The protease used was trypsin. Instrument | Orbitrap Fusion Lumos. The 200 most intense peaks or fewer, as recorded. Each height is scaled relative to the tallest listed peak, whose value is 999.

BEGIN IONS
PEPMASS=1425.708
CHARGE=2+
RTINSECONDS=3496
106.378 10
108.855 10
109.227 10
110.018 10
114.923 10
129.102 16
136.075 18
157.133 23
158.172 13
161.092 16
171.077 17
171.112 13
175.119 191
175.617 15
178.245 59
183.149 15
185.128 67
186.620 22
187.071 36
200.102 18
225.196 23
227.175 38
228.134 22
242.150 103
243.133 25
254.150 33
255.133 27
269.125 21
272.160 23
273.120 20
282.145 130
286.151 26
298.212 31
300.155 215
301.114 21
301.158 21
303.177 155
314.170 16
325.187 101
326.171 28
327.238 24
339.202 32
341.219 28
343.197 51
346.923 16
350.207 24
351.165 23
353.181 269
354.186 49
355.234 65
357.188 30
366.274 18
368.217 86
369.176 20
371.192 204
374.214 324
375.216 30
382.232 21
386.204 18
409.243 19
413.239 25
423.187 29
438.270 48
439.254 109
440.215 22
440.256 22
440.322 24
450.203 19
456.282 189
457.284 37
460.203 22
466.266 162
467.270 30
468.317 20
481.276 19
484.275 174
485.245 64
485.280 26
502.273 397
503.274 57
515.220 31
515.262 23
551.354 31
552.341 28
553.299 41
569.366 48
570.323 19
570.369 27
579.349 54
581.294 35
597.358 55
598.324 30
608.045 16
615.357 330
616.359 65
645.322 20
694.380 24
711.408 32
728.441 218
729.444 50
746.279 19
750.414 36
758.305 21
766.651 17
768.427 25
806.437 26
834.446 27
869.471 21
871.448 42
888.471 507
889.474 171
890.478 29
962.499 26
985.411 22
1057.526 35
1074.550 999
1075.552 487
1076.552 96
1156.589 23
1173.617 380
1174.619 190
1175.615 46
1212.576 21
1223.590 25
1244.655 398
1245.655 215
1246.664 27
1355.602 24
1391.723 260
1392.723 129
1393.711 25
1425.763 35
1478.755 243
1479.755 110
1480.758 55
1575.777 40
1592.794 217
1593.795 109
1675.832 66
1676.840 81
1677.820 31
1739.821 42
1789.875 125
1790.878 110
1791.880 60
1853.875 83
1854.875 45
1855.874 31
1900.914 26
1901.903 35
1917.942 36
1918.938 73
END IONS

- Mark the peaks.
  175.119 y1 +R | 303.177 y2 +Q | 374.214 y3 +A | 502.273 y4 +Q | 615.357 y5 +L | 728.441 y6 +L | 888.471 y7 +C[Carbamidomethyl] | 1074.550 y8 +W | 1173.617 y9 +V | 1244.655 y10 +A | 1391.723 y11 +F | 1478.755 y12 +S | 1592.794 y13 +N | 1739.821 y14 +M[Oxidation] | 1853.875 y15 +N | 187.071 b2 +EG | 300.155 b3 +L | 371.192 b4 +A | 484.275 b5 +L | 597.358 b6 +L | 711.408 b7 +N | 768.427 b8 +G | 869.471 b9 +T | 286.151 y2-NH3 | 357.188 y3-NH3 | 485.245 y4-NH3 | 598.324 y5-NH3 | 871.448 y7-NH3 | 1057.526 y8-NH3 | 1156.589 y9-NH3 | 1575.777 y13-NH3 | 1675.832 y14-CH4SO | 1789.875 y15-CH4SO | 1917.942 y16-CH4SO | 282.145 b3-H2O | 353.181 b4-H2O | 466.266 b5-H2O | 579.349 b6-H2O | 694.380 b7-NH3 | 750.414 b8-H2O | 272.160 a3 | 343.197 a4 | 456.282 a5 | 569.366 a6 | 1393.711 precursor-CH4SO²⁺ | 157.133 internal LA-CO | 171.112 internal GL | 185.128 internal LA | 200.102 internal QA | 227.175 internal LL | 228.134 internal LN | 242.150 internal LQ | 273.120 internal NGT | 298.212 internal LAL | 341.219 internal LLN | 355.234 internal LLQ | 386.204 internal LNGT | 460.203 internal WC[Carbamidomethyl]L | 515.262 internal C[Carbamidomethyl]LLQ | 301.158 b3 isotope | 354.186 b4-H2O isotope | 375.216 y3 isotope | 457.284 a5 isotope | 467.270 b5-H2O isotope | 485.280 b5 isotope | 503.274 y4 isotope | 570.369 a6 isotope | 616.359 y5 isotope | 729.444 y6 isotope | 889.474 y7 isotope | 890.478 y7 2nd isotope | 1075.552 y8 isotope | 1076.552 y8 2nd isotope | 1174.619 y9 isotope | 1175.615 y9 2nd isotope | 1245.655 y10 isotope | 1246.664 y10 2nd isotope | 1392.723 y11 isotope | 1479.755 y12 isotope | 1480.758 y12 2nd isotope | 1593.795 y13 isotope | 1676.840 y14-CH4SO isotope | 1790.878 y15-CH4SO isotope | 1791.880 y15-CH4SO 2nd isotope | 1854.875 y15 isotope | 1855.874 y15 2nd isotope | 1918.938 y16-CH4SO isotope

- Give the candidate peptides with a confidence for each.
    EGLALLNGTQNM[Oxidation]NSFAVWC[Carbamidomethyl]LLQAQR - confident, 99%

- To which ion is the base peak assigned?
  What appears at m/z 1074.550 is y8, namely the last 8 residues (WCLLQAQR), charge 1+.